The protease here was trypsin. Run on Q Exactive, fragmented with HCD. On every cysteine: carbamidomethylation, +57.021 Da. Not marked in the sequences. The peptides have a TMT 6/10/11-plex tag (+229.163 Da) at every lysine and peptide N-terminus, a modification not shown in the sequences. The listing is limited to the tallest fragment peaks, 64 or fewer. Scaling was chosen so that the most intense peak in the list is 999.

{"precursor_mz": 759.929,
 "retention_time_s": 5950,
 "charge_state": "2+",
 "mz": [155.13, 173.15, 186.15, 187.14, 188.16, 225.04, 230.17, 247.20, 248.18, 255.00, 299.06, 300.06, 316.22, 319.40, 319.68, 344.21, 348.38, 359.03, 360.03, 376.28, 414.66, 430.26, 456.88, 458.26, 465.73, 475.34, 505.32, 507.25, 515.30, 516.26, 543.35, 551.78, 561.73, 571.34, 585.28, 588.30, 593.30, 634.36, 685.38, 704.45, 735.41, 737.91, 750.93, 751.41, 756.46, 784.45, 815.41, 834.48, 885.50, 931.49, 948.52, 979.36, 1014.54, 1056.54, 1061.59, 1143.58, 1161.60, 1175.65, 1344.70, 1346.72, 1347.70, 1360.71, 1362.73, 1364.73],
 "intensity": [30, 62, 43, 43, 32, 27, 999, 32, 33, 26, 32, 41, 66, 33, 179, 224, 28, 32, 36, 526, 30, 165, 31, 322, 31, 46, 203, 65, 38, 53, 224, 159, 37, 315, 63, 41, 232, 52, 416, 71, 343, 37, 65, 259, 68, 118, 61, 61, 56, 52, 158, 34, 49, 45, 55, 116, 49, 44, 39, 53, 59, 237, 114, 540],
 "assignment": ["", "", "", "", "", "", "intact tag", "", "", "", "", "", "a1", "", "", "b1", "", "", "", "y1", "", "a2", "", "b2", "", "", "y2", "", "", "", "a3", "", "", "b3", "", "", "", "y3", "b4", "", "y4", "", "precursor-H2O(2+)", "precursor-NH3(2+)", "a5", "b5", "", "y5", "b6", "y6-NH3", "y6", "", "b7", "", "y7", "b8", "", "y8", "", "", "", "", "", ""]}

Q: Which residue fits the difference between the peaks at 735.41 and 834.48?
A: Delta = 99.07; match: valine (V) (residue mass 99.07).

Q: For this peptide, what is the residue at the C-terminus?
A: That is lysine (K).

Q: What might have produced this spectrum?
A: NNLNVTEEK (confidence 0.99)

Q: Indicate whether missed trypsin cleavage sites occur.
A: No.

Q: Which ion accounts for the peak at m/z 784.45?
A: The peak at m/z 784.45 is b5: the first 5 residues (NNLNV), charge 1+.